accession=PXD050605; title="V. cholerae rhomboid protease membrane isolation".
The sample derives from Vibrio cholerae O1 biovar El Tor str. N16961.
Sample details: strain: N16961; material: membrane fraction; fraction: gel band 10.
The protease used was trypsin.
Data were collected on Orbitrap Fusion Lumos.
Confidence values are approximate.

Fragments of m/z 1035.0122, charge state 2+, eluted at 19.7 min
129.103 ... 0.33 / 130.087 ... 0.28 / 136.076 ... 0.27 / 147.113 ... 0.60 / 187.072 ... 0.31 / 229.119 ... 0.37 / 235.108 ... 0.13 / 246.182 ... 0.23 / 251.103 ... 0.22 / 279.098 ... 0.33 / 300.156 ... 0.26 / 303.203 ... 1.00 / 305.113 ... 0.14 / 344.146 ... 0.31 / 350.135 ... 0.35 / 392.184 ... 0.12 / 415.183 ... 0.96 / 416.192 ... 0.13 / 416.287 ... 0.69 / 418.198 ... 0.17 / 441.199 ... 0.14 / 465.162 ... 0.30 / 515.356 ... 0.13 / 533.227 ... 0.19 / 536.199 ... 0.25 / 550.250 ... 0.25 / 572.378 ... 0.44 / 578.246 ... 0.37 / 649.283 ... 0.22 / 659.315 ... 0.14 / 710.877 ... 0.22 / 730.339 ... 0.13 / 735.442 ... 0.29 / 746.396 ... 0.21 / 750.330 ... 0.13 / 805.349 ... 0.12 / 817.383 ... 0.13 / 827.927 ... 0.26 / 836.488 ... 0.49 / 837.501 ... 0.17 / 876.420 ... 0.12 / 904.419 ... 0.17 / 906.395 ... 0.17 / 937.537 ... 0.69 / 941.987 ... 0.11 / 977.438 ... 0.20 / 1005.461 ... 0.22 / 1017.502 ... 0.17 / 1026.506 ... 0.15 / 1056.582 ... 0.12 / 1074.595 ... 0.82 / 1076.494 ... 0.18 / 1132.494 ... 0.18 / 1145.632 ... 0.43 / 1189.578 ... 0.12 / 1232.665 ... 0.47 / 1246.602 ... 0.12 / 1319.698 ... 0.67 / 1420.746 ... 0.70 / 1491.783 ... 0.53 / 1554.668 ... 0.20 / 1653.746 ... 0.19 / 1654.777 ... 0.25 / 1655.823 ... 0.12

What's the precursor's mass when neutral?
The neutral mass is 2068.010 Da, from (m/z − 1.00728) × 2.

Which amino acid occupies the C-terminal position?
It is lysine (K).

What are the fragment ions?
129.103 is y(1)-H2O, 130.087 is y(1)-NH3, 136.076 is Imm-Y, 147.113 is y(1), 187.072 is b(2), 229.119 is internal-DI, 235.108 is internal-YA, 246.182 is y(2), 251.103 is internal-DY-CO, 279.098 is internal-DY, 300.156 is b(3), 303.203 is y(3), 344.146 is internal-DID, 350.135 is internal-DYA, 392.184 is internal-IDY, 415.183 is b(4), 416.287 is y(4), 515.356 is y(5), 550.250 is a(5), 572.378 is y(6), 578.246 is b(5), 649.283 is b(6), 710.877 is y(14)++, 735.442 is y(7), 746.396 is y(15)++, 750.330 is b(7), 827.927 is y(16)++, 836.488 is y(8), 937.537 is y(9), 941.987 is y(18)++, 1026.506 is p-NH3++, 1056.582 is y(10)-H2O, 1074.595 is y(10), 1132.494 is b(11), 1145.632 is y(11), 1232.665 is y(12), 1319.698 is y(13), 1420.746 is y(14), 1491.783 is y(15), 1554.668 is b(15), 1653.746 is b(16)

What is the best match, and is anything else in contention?
ADIDYATSSAHTTYGVIGVK
Est. probability: 0.99

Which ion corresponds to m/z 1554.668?
The peak at m/z 1554.668 is assigned to b(15), which represents the first 15 residues (ADIDYATSSAHTTYG), charge 1+.

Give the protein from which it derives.
Small ribosomal subunit protein uS3 (rpsC, Q9KNZ0), residues 180 to 199.

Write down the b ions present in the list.
b2, b3, b4, b5, b6, b7, b11, b15 and b16.